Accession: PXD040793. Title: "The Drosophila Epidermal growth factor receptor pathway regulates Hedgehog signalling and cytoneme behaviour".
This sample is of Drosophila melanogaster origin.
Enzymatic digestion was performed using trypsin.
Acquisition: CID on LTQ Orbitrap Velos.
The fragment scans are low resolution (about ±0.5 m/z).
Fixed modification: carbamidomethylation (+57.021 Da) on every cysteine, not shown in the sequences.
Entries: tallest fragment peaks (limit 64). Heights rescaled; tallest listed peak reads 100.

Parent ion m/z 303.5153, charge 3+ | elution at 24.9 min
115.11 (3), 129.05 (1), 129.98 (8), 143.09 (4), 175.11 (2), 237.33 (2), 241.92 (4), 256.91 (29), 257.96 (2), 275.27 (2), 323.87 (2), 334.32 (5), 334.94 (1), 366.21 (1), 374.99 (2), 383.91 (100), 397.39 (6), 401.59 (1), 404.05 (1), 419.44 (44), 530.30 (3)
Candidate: AAVHELLR
Confidence in the match: 0.99
Modified residues: none
Elemental formula: C40H69N13O11
Mass error: +0.1 ppm
Backbone bonds with an ion: 5 of 7
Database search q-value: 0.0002
Observed mass: 907.524 Da
Peak identities:
  383.91 y6^2+
  419.44 y7^2+
  256.91 y4-18^2+
  334.32 y5^2+
  143.09 b2
  530.30 y4
  115.11 a2
  175.11 y1